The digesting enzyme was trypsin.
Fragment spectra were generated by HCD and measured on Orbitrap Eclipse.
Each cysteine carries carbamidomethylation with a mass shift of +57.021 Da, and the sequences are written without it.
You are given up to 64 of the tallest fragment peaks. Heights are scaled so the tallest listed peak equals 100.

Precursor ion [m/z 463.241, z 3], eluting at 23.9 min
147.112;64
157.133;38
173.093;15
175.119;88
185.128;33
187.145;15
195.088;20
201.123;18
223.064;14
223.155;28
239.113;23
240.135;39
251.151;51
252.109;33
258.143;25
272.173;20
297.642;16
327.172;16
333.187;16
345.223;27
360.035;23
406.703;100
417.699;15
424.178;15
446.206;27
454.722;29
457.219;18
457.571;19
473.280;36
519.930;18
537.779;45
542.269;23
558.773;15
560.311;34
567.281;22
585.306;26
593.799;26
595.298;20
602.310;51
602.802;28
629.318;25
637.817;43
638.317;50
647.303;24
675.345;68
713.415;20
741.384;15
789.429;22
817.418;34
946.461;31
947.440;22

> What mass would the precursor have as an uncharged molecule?
Result 1386.701 Da; calc: (m/z − 1.00728) × 3.

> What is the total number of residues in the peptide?
Number of residues: 12.

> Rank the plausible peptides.
LAEKESQEQGLR (high, 99%)

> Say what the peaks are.
175.119 [y1], 345.223 [y3], 473.280 [y4], 817.418 [y7], 946.461 [y8], 537.779 [y9^2+], 602.310 [y10^2+], 637.817 [y11^2+], 185.128 [b2], 585.306 [y5-NH3], 157.133 [a2], 457.571 [prec-NH3^3+], 638.317 [y11^2+ isotope]

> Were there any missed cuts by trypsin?
1 altogether: after K4.

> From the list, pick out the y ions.
y1, y3, y4, y7, y8, y9, y10 and y11.

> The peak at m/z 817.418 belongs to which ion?
m/z 817.418 = y7; the last 7 residues (SQEQGLR), charge 1+.

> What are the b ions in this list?
b2.